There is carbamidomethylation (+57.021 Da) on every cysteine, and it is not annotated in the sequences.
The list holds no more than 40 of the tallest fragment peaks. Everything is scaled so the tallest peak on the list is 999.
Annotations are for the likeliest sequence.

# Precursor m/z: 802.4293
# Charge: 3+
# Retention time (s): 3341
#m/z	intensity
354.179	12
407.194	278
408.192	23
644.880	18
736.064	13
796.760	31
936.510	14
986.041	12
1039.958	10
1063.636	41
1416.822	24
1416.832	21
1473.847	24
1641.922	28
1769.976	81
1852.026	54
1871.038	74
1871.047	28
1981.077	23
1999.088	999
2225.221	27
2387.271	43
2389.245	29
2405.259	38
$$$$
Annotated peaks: 407.19 y3 +PQY; 1063.64 b9; 644.88 b12^2 +PGA; 1416.82 b13 +Q; 1473.85 b14 +G; 1641.92 b16 +PA; 1769.98 b17 +Q; 1871.04 b18 +T; 1999.09 b19 +Q; 1981.08 b19-H2O; 796.76 precursor-NH3^3; 354.18 internal-QPQ
Candidate peptides:
1. RVEVNLRPVPGAQGPAQTQPQY (very likely)
Mods: none | Molecular formula: C105H169N33O32 | Monoisotopic mass: 2404.2611 Da | Explained intensity: 84% | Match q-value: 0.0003 | Measured neutral mass: 2404.266 Da | Order taken from the database: R1-V9, P10-A12, P15-A16, P20-Y22

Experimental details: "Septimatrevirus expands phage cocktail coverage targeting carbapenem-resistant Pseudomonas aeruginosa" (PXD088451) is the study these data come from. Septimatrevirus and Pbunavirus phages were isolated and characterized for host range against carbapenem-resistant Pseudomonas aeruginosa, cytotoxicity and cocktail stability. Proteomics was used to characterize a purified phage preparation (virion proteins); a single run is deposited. The proteins underwent trypsin digestion. MS/MS acquired on timsTOF HT.